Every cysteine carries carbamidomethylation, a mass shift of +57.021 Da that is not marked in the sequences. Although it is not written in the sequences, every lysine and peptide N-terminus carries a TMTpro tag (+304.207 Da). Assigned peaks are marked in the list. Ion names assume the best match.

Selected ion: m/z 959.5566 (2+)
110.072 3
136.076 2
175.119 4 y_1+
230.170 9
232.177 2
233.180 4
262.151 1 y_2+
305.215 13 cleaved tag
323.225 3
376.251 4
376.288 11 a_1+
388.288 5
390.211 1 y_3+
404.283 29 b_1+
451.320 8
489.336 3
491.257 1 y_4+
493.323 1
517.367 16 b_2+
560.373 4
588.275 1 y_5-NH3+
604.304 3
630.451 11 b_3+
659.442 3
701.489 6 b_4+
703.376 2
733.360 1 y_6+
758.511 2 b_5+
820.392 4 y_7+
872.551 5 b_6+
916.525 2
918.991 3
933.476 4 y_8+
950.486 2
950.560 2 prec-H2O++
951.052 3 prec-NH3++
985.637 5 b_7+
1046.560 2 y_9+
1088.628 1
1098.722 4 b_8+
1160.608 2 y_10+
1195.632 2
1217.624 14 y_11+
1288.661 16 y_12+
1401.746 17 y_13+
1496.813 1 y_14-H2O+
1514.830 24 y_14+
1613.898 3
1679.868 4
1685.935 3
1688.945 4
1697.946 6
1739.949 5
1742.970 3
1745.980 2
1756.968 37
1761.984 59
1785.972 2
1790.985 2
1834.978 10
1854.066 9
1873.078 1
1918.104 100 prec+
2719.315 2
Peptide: VILAGNLLSQNTQSR
Certainty: 99%
Molecular formula: C76[13C]7H145N23[15N]2O26 | Precursor error: +1.0 ppm | Explained intensity: 58% | From protein: DNA polymerase delta subunit 2 (POLD2, A0A9F2Q2K0) | Position in protein: 241-255 | Taxon: Python bivittatus | Observed mass: 1917.099 Da | Order not fixed by the main ion series: Q10-N11

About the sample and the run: The sample was taken from Python bivittatus. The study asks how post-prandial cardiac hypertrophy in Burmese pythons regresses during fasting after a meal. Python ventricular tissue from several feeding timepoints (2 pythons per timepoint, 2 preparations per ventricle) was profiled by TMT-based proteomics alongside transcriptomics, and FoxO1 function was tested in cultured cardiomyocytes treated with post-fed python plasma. Experimental condition: material: heart ventricle tissue; mixed: pooled feeding timepoints (TMT multiplex). The protease used was trypsin. Which instrument? Q Exactive HF-X. Fragment m/z values are singly charged equivalents where a charge could be assigned, and as recorded otherwise.